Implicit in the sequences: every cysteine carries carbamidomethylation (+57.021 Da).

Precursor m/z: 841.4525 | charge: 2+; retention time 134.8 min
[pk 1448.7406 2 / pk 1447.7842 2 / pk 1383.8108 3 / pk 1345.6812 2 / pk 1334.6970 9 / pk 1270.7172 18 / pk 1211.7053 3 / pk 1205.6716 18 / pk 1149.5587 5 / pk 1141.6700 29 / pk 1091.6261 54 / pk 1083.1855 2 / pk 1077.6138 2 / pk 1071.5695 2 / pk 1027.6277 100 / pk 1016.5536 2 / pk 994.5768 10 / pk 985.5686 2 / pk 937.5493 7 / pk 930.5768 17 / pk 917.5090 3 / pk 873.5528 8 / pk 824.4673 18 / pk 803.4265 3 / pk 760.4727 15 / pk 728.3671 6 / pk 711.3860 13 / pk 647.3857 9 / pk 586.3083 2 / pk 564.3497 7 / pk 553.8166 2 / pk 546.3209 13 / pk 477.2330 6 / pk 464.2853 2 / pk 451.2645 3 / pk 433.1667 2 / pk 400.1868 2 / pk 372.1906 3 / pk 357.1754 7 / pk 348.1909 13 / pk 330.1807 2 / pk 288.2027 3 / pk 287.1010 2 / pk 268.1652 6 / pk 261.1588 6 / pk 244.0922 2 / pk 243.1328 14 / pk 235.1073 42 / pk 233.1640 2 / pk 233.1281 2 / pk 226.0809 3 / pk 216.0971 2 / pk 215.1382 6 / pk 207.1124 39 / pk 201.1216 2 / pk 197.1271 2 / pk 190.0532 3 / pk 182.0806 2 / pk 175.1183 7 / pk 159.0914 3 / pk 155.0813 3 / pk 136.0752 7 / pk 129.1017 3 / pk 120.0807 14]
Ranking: {"SFLENPGLIM(+15.99)LYLR": "99%"}
Modified residues: oxidation on M10
Calculated mass: 1680.8909 Da
Mass error: -0.3 ppm
Intensity explained: 88%
Bonds covered: 12 of 13
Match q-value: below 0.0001
From protein: Dihydrolipoamide acetyltransferase component of pyruvate dehydrogenase complex (MEDL_43426, A0A8S3TA35)
Peak annotations: y1 175.1183, y2 288.2027, y3 451.2645, y4 564.3497, y5 711.3860, y6 824.4673, y7 937.5493, y8 994.5768, y9 1091.6261, y9++ 546.3209, y10 1205.6716, y11 1334.6970, y12 1447.7842, b2 235.1073, b3 348.1909, b4 477.2330, y5-CH4SO 647.3857, y6-CH4SO 760.4727, y7-CH4SO 873.5528, y8-CH4SO 930.5768, y9-CH4SO 1027.6277, y10-CH4SO 1141.6700, y11-CH4SO 1270.7172, b3-H2O 330.1807, a2 207.1124, internal PG 155.0813, internal LE-CO 215.1382, internal EN-CO 216.0971, internal EN-H2O 226.0809, internal FL-CO 233.1640, internal LE 243.1328, internal EN 244.0922, internal FL 261.1588, internal PGL 268.1652, internal LEN 357.1754, Imm-F 120.0807, Imm-Y 136.0752

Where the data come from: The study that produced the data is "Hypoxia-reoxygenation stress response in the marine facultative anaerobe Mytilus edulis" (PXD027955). The analysed material came from Mytilus edulis. Sample conditions: material: digestive gland mitochondria; extract: phosphoprotein enrichment; treatment: normoxic control. The protease here was trypsin. The mass spectrometer was Q Exactive.